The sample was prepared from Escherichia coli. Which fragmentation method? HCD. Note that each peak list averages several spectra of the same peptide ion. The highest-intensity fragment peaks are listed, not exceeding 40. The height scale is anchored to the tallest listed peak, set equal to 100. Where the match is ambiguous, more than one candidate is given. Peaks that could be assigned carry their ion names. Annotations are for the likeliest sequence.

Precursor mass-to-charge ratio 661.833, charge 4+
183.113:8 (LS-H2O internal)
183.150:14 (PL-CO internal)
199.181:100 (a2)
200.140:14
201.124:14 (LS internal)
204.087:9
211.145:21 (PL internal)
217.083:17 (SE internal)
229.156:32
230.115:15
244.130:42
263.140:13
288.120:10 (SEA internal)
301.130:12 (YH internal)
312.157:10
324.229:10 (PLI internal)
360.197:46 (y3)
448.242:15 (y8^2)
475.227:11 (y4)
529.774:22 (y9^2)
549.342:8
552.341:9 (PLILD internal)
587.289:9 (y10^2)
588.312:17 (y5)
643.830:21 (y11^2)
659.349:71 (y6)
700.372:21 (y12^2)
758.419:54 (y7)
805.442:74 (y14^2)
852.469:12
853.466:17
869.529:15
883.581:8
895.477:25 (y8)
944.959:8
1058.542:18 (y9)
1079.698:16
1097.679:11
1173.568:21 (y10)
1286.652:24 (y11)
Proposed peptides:
1. LLLSEAC(+305.07)PLILDYHVALDNAR [0.99]
Modifications: glutathionylation on C7
Elemental formula: C115H186N30O37S2
Calculated monoisotopic mass: 2643.3037 Da
Share of listed intensity explained: 74%
Bond coverage: 11 of 20
Source protein: Adenylosuccinate synthetase (purA, P0A7D4)
Position in protein: 98-118
Taxon: Escherichia coli
Order taken from the database: L1-C7, P8-L9, N19-R21